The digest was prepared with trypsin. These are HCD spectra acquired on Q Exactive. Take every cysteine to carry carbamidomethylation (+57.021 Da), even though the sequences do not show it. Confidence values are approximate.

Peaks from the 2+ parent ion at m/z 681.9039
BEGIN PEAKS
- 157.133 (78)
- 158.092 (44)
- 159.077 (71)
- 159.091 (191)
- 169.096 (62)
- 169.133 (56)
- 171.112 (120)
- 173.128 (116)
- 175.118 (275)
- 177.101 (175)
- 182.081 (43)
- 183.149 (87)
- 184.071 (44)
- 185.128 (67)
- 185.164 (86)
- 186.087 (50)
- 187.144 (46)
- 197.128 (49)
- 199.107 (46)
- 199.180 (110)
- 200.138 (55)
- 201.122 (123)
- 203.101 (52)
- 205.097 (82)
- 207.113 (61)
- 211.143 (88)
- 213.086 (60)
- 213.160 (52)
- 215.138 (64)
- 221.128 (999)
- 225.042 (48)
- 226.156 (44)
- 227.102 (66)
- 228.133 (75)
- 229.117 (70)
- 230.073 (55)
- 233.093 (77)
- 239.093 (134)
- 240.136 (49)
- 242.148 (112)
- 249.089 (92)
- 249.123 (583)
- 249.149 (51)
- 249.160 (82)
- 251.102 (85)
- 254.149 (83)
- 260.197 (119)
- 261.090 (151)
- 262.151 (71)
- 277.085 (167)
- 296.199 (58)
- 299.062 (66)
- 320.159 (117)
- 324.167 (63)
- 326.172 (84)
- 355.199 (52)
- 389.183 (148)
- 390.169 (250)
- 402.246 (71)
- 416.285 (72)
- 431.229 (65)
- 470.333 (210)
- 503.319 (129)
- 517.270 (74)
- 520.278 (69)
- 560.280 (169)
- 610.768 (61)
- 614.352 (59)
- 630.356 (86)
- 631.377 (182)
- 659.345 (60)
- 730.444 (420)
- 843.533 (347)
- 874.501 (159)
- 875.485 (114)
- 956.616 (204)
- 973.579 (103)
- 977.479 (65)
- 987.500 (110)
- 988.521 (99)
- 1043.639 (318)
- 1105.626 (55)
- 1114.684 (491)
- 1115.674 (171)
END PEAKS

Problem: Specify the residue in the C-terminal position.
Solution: Residue: lysine (K).

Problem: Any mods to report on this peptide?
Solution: No modification to report.

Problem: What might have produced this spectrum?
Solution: TFASLLVQSGVLK (prob. 99%)

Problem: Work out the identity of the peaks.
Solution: 221.128 -> a2, 249.123 -> b2, 1114.684 -> y11, 730.444 -> y7, 843.533 -> y8, 1043.639 -> y10, 956.616 -> y9, 631.377 -> y6, 389.183 -> b4-H2O, 503.319 -> y5, 201.122 -> int SL, 260.197 -> y2, 320.159 -> b3, 173.128 -> int SL-CO, 987.500 -> b10-NH3, 185.164 -> int LV-CO, 228.133 -> int VQ, 416.285 -> y4, 159.077 -> int AS, 520.278 -> b5, 614.352 -> y6-NH3, 200.138 -> int VQ-CO, 213.160 -> int LV

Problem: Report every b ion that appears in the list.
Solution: b2, b3 and b5.

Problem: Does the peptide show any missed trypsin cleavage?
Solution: None were missed.

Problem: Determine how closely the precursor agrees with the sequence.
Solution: m/z (calc) = 681.9032; error = +1.0 ppm.